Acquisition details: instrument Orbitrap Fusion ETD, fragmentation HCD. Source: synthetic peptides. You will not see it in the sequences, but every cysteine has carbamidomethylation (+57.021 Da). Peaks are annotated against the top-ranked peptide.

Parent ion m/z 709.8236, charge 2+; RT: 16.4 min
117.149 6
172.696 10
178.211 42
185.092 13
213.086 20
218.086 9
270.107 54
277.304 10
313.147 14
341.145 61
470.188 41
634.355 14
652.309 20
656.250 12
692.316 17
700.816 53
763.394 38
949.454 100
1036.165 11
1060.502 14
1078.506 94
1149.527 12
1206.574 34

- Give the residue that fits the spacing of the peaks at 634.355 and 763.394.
  Gap of 129.039 observed, consistent with residue mass 129.043 for glutamate (E).

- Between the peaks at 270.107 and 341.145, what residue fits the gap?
  Gap of 71.038 observed, consistent with residue mass 71.037 for alanine (A).

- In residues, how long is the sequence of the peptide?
  Peptide length = 14 residues.

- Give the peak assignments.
  a(2) 185.092
b(2) 213.086
b(3) 270.107
a(4) 313.147
b(4) 341.145
b(5) 470.188
y(6) 634.355
y(13)^2+ 652.309
b(7) 656.250
precursor-18^2+ 700.816
y(7) 763.394
y(9) 949.454
y(10)-18 1060.502
y(10) 1078.506
y(11) 1149.527
y(12) 1206.574

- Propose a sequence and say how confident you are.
  DPGAEGEEGTTTVR
Confidence in the match: near certain
Next best: -

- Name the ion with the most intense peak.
  m/z 949.454, ion y(9), the last 9 residues (GEEGTTTVR), charge 1+.

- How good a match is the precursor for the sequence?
  That is an error of +0.4 ppm, since the calculated m/z is 709.8233.

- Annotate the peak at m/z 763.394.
  The ion y(7) gives the peak at m/z 763.394; it corresponds to the last 7 residues (EGTTTVR), charge 1+.